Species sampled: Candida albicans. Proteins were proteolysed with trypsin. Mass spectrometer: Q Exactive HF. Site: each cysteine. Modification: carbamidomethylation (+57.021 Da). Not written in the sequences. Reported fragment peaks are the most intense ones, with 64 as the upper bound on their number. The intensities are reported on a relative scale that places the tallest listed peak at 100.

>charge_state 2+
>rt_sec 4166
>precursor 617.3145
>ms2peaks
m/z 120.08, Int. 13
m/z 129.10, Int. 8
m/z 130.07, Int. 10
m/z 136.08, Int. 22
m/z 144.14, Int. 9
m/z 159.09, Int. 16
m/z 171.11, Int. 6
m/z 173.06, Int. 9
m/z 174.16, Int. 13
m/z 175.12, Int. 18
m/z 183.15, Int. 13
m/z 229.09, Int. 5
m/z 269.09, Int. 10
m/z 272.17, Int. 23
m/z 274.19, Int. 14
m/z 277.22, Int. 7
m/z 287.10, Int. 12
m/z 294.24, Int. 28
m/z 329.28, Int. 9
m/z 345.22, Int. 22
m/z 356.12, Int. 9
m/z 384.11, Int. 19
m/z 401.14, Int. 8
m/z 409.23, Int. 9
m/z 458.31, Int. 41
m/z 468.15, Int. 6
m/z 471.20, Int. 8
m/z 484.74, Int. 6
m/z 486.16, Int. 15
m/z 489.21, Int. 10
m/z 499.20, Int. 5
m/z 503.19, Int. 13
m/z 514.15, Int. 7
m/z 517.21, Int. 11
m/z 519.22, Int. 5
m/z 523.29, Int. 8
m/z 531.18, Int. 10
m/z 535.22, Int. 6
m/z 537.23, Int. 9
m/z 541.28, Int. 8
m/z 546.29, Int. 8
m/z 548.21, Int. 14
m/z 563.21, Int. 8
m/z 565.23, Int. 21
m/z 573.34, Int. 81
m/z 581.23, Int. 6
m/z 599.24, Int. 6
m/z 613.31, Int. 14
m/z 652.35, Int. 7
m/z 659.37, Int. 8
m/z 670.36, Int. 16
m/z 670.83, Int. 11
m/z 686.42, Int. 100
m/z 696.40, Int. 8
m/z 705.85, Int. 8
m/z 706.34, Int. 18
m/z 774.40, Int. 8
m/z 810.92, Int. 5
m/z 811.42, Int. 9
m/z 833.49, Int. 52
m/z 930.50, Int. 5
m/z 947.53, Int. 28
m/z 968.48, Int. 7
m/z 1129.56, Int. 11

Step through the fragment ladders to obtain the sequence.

The precursor sits at m/z 617.3145 with charge 2+, so the neutral mass is 1232.614 Da.

y ions read from the C-terminal end; the starting point is water plus a proton (19.018):
y1 175.12: +156.10 = R
y2 274.19: +99.07 = V
y3 345.22: +71.03 = A
y4 458.31: +113.09 = L/I
y5 573.34: +115.03 = D
y6 686.42: +113.08 = L/I
y7 833.49: +147.07 = F
y8 947.53: +114.04 = N
Beyond the last y ion, up to the whole peptide (MH+): 286.09 = a gap that this step does not resolve

b series | from N-terminus | start H+ (1.007):
b2 173.06: +172.05 = a gap that fits D + G (order open)
b3 287.10: +114.04 = N
b4 401.14: +114.04 = N
b5 548.21: +147.07 = F

These steps get as far as (172.05 Da)NNFLDLAVR, leaving the gaps open. Any L could be I.

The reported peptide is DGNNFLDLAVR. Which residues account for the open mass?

- DG: calculated 172.048, observed 172.05
Total: 1232.615 Da calculated, 1232.614 Da from the precursor.

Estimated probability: 0.99
Identified fragments: 120.08 = imm F | 171.11 = int. AV | 173.06 = b2 | 175.12 = y1 | 229.09 = int. NN | 269.09 = b3-H2O | 274.19 = y2 | 287.10 = b3 | 345.22 = y3 | 384.11 = b4-NH3 | 401.14 = b4 | 458.31 = y4 | 531.18 = b5-NH3 | 548.21 = b5 | 573.34 = y5 | 686.42 = y6 | 833.49 = y7 | 930.50 = y8-NH3 | 947.53 = y8